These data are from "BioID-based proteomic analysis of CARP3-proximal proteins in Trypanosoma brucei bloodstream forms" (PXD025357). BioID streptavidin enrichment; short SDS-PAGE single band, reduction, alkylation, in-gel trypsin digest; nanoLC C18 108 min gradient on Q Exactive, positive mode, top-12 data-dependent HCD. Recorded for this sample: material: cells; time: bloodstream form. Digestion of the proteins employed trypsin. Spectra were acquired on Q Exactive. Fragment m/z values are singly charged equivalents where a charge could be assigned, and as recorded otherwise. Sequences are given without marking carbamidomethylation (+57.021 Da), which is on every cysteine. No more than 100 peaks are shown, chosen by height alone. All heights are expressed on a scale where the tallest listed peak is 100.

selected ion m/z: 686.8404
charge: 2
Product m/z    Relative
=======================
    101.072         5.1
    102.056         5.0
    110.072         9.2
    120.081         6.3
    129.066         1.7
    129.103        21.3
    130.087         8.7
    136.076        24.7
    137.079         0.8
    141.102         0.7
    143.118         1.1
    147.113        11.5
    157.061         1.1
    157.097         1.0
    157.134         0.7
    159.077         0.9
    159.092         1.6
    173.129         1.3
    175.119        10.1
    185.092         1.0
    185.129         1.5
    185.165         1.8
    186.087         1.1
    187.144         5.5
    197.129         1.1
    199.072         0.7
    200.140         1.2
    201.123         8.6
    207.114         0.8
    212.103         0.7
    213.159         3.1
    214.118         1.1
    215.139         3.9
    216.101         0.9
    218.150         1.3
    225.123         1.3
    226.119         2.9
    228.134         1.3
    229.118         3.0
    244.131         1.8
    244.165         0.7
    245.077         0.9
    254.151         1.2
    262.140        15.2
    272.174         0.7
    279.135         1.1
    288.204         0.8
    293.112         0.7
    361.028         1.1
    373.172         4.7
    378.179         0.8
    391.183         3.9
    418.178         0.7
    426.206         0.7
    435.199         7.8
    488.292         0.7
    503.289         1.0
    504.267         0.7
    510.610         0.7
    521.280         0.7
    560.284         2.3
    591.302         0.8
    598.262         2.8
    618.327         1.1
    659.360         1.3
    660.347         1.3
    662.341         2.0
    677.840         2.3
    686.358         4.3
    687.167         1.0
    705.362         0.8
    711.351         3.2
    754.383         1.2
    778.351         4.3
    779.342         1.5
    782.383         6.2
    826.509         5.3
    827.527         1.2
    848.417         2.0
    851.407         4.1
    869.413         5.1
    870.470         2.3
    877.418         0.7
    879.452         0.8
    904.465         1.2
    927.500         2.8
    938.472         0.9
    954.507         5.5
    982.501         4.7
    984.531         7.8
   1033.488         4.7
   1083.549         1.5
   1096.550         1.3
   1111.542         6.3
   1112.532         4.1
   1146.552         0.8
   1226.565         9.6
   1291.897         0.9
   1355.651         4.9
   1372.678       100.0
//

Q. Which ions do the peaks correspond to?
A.
| m/z | ion |
|---|---|
| 147.113 | y1 +K |
| 262.140 | y2 +D |
| 391.183 | y3 +E |
| 504.267 | y4 +L |
| 591.302 | y5 +S |
| 662.341 | y6 +A |
| 435.199 | b3 +RYD |
| 598.262 | b4 +Y |
| 711.351 | b5 +L |
| 782.383 | b6 +A |
| 869.413 | b7 +S |
| 982.501 | b8 +L |
| 1111.542 | b9 +E |
| 1226.565 | b10 +D |
| 129.103 | y1-H2O |
| 130.087 | y1-NH3 |
| 244.131 | y2-H2O |
| 373.172 | y3-H2O |
| 851.407 | b7-H2O |
| 426.206 | b7-H2O^2 |
| 954.507 | a8 |
| 1083.549 | a9 |
| 677.840 | parent-H2O^2 |
| 1372.678 | parent |
| 102.056 | immonium E |
| 136.076 | immonium Y |
| 137.079 | immonium Y 13C |

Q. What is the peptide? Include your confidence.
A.
- RYDYLASLEDK (prob. 99%)

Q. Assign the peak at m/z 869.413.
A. The peak at m/z 869.413 belongs to b7, i.e. the first 7 residues (RYDYLAS), charge 1+.

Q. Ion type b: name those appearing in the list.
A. b3, b4, b5, b6, b7, b8, b9 and b10.

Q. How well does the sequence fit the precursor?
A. The theoretical value, m/z 686.8408, yields a relative error of -0.6 ppm.